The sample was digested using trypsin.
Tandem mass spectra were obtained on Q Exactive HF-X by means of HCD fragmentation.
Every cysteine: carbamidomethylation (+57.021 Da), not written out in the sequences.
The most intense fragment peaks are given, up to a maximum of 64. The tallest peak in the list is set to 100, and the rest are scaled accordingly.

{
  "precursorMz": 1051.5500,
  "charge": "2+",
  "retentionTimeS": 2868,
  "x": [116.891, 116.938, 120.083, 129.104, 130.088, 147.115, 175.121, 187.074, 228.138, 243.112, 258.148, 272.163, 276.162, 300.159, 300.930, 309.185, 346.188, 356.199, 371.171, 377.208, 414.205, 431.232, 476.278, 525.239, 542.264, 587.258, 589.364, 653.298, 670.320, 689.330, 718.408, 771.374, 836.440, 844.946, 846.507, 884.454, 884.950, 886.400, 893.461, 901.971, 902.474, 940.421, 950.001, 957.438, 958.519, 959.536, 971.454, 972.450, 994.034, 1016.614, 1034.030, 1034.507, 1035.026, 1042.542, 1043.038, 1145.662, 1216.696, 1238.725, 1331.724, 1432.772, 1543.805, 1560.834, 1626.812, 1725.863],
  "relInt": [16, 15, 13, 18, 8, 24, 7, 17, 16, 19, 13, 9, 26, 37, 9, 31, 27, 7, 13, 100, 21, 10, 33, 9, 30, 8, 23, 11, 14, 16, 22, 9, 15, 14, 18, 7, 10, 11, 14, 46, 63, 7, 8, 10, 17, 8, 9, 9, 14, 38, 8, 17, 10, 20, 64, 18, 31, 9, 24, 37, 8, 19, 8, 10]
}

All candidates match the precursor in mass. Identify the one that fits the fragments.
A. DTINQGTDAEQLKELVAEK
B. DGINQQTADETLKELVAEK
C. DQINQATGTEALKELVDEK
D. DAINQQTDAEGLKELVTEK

D

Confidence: 99%
Annotated peaks:
ion	m/z
y3	377.208
p-NH3^2	1043.038
y16^2 isotope	902.474
y16^2	901.971
y9	1016.614
b3	300.159
y13	1432.772
y4	476.278
y11	1216.696
b5	542.264
y2	276.162
y1	147.115
y12	1331.724
y5	589.364
y6	718.408
b4	414.205
p-H2O^2	1042.542
int. NQ	243.112
y14	1560.834
y1-H2O	129.104
y7	846.507
y10	1145.662
y17^2	958.519
b2	187.074
int. IN	228.138
y15-NH3^2	836.440
y15^2	844.946
y18^2	994.034
b6	670.320
y16-NH3^2	893.461
y2-H2O	258.148
int. NQQ	371.171
b6-NH3	653.298
b8	886.400
b9	957.438
a3	272.163
b7	771.374
b5-NH3	525.239
y1-NH3	130.088
y14-NH3	1543.805
b15	1626.812
y17-NH3^2	950.001
int. INQ	356.199
b9-NH3	940.421